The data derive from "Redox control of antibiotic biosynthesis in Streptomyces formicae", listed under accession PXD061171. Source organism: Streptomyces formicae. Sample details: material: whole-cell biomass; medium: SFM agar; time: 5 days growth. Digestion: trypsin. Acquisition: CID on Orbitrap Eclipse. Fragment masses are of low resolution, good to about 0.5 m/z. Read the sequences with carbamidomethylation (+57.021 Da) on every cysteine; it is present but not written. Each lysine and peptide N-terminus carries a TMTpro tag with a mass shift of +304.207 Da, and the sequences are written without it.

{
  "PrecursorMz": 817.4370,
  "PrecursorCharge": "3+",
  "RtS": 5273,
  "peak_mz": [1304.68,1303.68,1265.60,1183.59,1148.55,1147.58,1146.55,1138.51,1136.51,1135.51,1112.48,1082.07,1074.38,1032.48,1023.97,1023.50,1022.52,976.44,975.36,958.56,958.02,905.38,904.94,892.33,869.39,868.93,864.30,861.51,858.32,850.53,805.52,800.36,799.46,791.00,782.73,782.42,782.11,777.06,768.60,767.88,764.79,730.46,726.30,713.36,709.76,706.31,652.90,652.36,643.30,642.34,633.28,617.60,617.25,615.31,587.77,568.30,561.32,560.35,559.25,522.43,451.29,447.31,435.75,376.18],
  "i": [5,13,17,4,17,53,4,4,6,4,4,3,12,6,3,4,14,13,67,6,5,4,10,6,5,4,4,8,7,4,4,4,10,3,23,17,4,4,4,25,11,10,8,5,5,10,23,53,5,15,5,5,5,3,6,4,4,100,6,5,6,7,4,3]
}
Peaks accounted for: 642.34 y5; 713.36 y6; 850.53 y7; 1022.52 y9; 1135.51 y10; 1303.68 y12; 652.36 y12++; 709.76 y13++; 1023.97 y20++; 730.46 b5; 1032.48 b8; 1147.58 b9; 869.39 b15++; 904.94 b16++; 1082.07 b19++; 376.18 a1; 447.31 a2; 1023.50 y9 isotope; 1148.55 b9 isotope; 1304.68 y12 isotope
Peptide: VAAAICAADPALGDHAPWALR (confidence 0.99)
Modified residues: only the fixed ones | Calculated monoisotopic mass: 2449.2861 Da | Precursor mass error: +1.3 ppm | Cleavages seen: 10 of 20 | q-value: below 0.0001 | From protein: Malto-oligosyltrehalose synthase (KY5_6309c, A0A291QIH6) | Taxon: Streptomyces formicae | Observed mass: 2449.289 Da